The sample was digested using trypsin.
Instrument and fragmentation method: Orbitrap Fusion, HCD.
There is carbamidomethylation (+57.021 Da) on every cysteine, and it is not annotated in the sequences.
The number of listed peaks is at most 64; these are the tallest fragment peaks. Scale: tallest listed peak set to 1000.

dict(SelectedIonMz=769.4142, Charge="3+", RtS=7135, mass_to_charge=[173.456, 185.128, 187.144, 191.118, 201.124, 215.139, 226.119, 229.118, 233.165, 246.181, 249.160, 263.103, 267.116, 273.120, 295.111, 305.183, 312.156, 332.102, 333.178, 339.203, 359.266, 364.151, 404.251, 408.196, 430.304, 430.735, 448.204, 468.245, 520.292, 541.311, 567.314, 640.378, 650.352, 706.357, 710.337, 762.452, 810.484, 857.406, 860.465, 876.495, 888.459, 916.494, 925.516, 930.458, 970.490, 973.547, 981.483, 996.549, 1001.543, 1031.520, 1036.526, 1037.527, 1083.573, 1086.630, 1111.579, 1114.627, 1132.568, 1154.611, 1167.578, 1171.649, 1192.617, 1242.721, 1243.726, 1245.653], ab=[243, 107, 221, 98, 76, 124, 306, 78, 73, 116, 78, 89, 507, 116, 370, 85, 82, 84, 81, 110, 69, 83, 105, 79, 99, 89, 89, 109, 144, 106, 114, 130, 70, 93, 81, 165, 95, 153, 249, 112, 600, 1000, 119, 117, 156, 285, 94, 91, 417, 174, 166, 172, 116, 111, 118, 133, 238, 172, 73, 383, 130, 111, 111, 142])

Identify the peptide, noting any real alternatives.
{"AFLDRDGLILGVCNGFQALVK": "almost certain, 99%"}

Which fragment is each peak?
191.12,a2
246.18,y2
332.10,CNG internal
359.27,y3
430.30,y4
762.45,y7
860.47,a8
876.50,y8
888.46,b8
930.46,b17-NH3²⁺
973.55,a9
1001.54,b9
1036.53,y9
1037.53,y9 13C
1086.63,a10
1114.63,b10
1171.65,b11
1192.62,y11

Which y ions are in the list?
y2, y3, y4, y7, y8, y9 and y11.

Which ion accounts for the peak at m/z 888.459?
The peak at m/z 888.459 comes from b8, that is, the first 8 residues (AFLDRDGL), charge 1+.